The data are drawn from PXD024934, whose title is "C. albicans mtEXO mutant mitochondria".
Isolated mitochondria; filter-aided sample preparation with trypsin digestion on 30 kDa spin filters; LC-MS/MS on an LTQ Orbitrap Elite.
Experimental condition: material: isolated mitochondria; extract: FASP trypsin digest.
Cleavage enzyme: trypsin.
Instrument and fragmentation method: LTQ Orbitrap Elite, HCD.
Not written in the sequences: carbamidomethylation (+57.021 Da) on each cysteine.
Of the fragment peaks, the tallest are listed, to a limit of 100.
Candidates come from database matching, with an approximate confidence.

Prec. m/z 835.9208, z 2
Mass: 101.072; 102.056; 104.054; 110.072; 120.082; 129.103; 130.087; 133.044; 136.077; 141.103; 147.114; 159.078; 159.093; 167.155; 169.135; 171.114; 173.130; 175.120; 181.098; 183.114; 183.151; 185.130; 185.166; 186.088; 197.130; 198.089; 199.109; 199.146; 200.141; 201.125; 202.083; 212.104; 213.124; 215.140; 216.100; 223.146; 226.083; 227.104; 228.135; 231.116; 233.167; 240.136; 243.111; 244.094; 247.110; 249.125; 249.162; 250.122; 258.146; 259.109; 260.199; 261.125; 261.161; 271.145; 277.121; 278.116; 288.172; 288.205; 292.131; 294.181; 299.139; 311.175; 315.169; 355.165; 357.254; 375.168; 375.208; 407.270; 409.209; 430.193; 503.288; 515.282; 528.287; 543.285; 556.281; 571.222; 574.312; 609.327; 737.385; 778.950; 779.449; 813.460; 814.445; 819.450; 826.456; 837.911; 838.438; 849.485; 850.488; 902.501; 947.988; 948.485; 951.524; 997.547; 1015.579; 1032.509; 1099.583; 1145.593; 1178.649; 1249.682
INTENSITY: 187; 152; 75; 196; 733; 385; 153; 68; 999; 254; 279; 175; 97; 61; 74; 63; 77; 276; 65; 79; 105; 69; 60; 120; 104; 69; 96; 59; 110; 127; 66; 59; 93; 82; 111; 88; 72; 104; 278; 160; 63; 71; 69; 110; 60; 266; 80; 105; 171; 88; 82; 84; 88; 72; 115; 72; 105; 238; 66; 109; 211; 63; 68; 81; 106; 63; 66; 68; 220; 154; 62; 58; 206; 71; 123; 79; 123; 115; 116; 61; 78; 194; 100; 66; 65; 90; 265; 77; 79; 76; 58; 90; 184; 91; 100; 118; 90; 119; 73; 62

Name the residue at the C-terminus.
It is lysine (K).

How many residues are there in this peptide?
It has 14 residues.

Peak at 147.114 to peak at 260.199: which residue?
Taking the difference yields 113.085, in agreement with leucine or isoleucine (L/I), residue mass 113.084.

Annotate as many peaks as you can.
y_1 +K (147.11); y_2 +L (260.20); y_4 +NE (503.29); y_6 +YA (737.39); y_7 +T (838.44); y_8 +L (951.52); b_2 +EF (277.12); y_1-H2O (129.10); y_1-NH3 (130.09); b_2-H2O (259.11); a_1 (102.06); a_2 (249.13); int NSL (315.17); imm F (120.08); imm Y (136.08)

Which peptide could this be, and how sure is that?
EFENSLLTYANELK (confident, 99%)